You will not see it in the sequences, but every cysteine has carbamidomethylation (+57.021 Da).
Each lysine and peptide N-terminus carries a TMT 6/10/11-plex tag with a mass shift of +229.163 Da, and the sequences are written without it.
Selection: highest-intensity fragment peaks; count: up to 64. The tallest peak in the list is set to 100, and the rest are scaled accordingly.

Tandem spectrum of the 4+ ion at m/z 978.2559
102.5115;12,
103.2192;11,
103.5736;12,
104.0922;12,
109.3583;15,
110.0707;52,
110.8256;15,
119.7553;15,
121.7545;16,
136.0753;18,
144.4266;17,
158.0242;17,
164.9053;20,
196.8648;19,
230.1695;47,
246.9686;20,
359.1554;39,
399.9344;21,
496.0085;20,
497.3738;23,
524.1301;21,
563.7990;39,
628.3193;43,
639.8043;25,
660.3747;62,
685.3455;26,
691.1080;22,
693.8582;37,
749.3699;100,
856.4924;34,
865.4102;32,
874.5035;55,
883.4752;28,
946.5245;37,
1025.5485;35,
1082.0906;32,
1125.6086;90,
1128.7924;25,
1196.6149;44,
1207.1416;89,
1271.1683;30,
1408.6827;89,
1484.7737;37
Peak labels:
110.0707 imm. H
136.0753 imm. Y
230.1695 intact tag
563.7990 b8++
628.3193 b9++
660.3747 b4
685.3455 b10++
749.3699 b11++
856.4924 b6-H2O
865.4102 b13-H2O++
874.5035 b6
883.4752 y13++
1025.5485 y16++
1082.0906 y17++
1125.6086 y18++
1196.6149 y10
1207.1416 y19++
1271.1683 y20++
1408.6827 y12
Ranked matches:
- TTIDLTHDENQYSIGNLKPDTEYEVSLISR 0.90
Mods: only the fixed ones; Elemental formula: C165[13C]8H275N41[15N]2O59; Calculated mass: 3909.0049 Da; Error: -2.7 ppm; Matched intensity: 65%; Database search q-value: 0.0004; Source protein: Tenascin C (TNC, A0ABI7X4E5); Protein positions: 847-876; Taxon: Felis catus; Neutral mass: 3908.994 Da

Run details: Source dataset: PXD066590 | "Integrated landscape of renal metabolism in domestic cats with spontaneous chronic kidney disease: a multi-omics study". Sample origin: Felis catus. The digest was prepared with trypsin. Spectra from Orbitrap Fusion Lumos.